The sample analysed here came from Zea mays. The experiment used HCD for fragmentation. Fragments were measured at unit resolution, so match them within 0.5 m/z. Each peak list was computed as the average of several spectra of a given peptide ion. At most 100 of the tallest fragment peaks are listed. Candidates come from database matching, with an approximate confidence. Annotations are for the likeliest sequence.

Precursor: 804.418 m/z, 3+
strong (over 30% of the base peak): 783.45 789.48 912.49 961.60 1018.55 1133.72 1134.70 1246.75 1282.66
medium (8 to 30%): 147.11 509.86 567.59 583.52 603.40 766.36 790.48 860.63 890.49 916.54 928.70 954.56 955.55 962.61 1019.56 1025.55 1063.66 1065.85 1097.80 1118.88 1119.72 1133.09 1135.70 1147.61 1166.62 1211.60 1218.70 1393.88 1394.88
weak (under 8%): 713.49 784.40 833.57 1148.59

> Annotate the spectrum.
147.11 -> y1, 509.86 -> b9^2+, 567.59 -> y10^2+, 583.52 -> b10^2+, 603.40 -> b5, 713.49 -> y6, 789.48 -> b7, 790.48 -> b7 M+1, 860.63 -> y7, 890.49 -> b8, 961.60 -> y8, 962.61 -> y8 M+1, 1018.55 -> b9, 1019.56 -> b9 M+1, 1097.80 -> b19^2+, 1133.09 -> b20^2+, 1133.72 -> y10, 1134.70 -> y10 M+1, 1147.61 -> b10-H2O, 1246.75 -> y11, 1393.88 -> y12, 1394.88 -> y12 M+1

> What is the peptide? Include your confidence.
RLADM(+15.99)ADTQFIATTFRPEIAK (prob. 0.99)

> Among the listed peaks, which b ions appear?
b5, b7, b8, b9, b10, b19 and b20.

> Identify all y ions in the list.
y1, y6, y7, y8, y10, y11 and y12.

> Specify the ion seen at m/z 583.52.
The peak at m/z 583.52 comes from b10^2+, that is, the first 10 residues (RLADMADTQF), charge 2+.